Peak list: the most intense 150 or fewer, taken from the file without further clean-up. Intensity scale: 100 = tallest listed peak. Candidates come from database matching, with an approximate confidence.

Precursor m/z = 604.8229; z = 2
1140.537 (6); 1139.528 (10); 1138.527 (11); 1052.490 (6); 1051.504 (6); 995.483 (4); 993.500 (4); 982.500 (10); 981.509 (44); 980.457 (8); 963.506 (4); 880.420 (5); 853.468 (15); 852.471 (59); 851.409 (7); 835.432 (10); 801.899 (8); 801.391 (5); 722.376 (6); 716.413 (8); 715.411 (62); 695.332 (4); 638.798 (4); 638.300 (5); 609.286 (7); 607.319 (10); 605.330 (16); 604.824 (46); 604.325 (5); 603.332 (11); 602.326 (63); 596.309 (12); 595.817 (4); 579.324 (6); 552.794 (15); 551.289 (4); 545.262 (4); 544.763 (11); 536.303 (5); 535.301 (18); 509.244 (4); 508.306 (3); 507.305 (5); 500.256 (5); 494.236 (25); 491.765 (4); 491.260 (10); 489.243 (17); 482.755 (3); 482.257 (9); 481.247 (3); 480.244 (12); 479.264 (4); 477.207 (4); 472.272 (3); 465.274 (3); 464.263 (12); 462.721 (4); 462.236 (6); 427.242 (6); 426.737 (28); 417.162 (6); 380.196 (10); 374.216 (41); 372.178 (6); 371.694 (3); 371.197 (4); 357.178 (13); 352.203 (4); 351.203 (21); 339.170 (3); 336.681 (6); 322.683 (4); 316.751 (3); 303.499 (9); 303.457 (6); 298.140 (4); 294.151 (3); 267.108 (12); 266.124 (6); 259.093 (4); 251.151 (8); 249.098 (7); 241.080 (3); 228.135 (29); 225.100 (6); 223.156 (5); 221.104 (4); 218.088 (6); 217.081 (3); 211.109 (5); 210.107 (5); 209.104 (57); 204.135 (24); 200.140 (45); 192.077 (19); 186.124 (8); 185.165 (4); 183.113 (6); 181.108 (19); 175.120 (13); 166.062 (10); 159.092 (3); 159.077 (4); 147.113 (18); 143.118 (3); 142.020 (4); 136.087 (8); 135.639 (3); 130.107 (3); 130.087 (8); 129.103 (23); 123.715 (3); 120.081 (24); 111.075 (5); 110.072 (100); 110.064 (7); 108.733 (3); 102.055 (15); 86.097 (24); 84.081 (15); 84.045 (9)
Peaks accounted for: 175.120 -> y1, 374.216 -> y3, 489.243 -> y4, 602.326 -> y5, 715.411 -> y6, 852.471 -> y7, 426.737 -> y7²⁺, 981.509 -> y8, 491.260 -> y8²⁺, 228.135 -> b2, 357.178 -> b3, 494.236 -> b4, 607.319 -> b5, 835.432 -> b7, 963.506 -> y8-H2O, 482.257 -> y8-H2O²⁺, 211.109 -> b2-NH3, 339.170 -> b3-H2O, 477.207 -> b4-NH3, 200.140 -> a2, 579.324 -> a5, 595.817 -> precursor-H2O²⁺, 596.309 -> precursor-NH3²⁺, 604.824 -> precursor²⁺, 223.156 -> int(HL-CO), 249.098 -> int(EH-H2O), 251.151 -> int(HL), 267.108 -> int(EH), 380.196 -> int(LEH), 479.264 -> int(HLLD), 84.045 -> immonium E-H2O, 86.097 -> immonium L/I, 102.055 -> immonium E, 110.072 -> immonium H, 111.075 -> immonium H 13C, 427.242 -> y7²⁺ 13C, 482.755 -> y8-H2O²⁺ 13C, 491.765 -> y8²⁺ 13C, 603.332 -> y5 13C, 605.330 -> precursor²⁺ 13C, 716.413 -> y6 13C, 853.468 -> y7 13C
Best match: NLEHLLDAQR
Match probability: 99%
Modified residues: none
Elemental formula: C51H85N17O17
Theoretical neutral mass: 1207.6309 Da
Error: +0.3 ppm
Explained intensity: 57%
Backbone bonds with an ion: 7 of 9
Protein match: GH12023p (Dmel\CG10286, Q9VI15)
Species: Drosophila melanogaster
Neutral mass: 1207.631 Da
Another precursor seems to contribute: AHGIGVHSAEEIEEFGK, 3+, precursor 603.96. Ions: 147.113 -> y1, 204.135 -> y2, 209.104 -> b2, 266.124 -> b3, 351.203 -> y3, 480.244 -> y4, 535.301 -> b6, 609.286 -> y5, 722.376 -> y6, 980.457 -> y8, 1138.527 -> y10

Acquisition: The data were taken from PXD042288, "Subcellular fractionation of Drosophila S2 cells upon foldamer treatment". Organism(s): Drosophila melanogaster. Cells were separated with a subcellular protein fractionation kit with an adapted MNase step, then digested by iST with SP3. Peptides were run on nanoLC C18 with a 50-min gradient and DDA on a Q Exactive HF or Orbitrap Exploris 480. Sample conditions: material: cultured cells; medium: Schneider's Drosophila medium; time: 48 h. The peptides come from proteins digested with trypsin. Recorded with HCD fragmentation (instrument: Q Exactive HF).